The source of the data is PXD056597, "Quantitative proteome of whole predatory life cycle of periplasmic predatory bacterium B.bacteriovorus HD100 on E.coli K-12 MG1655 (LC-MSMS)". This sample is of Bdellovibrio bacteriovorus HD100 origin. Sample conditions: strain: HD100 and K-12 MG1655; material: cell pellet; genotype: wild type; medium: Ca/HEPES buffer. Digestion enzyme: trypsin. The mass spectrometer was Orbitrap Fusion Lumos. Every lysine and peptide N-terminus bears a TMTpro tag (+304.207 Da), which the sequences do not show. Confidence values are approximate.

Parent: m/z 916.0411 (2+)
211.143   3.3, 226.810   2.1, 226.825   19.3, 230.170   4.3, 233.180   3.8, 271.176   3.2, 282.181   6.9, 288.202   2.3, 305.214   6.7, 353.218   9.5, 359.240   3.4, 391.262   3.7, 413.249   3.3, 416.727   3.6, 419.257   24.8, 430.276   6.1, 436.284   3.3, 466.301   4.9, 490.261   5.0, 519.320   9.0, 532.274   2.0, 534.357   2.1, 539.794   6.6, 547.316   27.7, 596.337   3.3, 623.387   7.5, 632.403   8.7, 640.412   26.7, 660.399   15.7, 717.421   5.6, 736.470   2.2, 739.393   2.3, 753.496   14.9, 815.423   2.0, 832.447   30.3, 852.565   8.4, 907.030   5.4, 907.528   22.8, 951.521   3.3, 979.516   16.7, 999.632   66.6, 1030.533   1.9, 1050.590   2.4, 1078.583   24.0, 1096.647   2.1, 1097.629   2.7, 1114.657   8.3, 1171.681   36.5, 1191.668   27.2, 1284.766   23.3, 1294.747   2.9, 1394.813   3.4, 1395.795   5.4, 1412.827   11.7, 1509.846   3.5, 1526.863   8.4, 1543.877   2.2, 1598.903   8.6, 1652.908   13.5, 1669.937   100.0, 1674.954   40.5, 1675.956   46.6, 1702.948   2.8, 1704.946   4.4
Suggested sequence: NQLGDFVLPIAAIR
How sure: almost certain
Chemical formula: C78[13C]7H140N20[15N]2O22
Theoretical neutral mass: 1830.0688 Da
Precursor error: -0.6 ppm
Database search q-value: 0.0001
Taxon: Bdellovibrio bacteriovorus
Stretches of unproven order: P9-I10, I13-R14
Labelled peaks: int LP (211.143), y2-NH3 (271.176), int PIA (282.181), y2 (288.202), cleaved tag (305.214), int PIAA (353.218), y3 (359.240), a1 (391.262), y4-NH3 (413.249), b1 (419.257), y4 (430.276), int PIAAI (466.301), a2 (519.320), b2 (547.316), y6-NH3 (623.387), a3 (632.403), y6 (640.412), b3 (660.399), b4 (717.421), y7-NH3 (736.470), y7 (753.496), b5-NH3 (815.423), b5 (832.447), y8 (852.565), precursor-H2O(2+) (907.030), precursor-NH3(2+) (907.528), a6 (951.521), b6 (979.516), y9 (999.632), a7 (1050.590), b7 (1078.583), y10-H2O (1096.647), y10-NH3 (1097.629), y10 (1114.657), y11 (1171.681), b8 (1191.668), y12 (1284.766), y13-H2O (1394.813), y13-NH3 (1395.795), y13 (1412.827), b12-NH3 (1526.863), b12 (1543.877)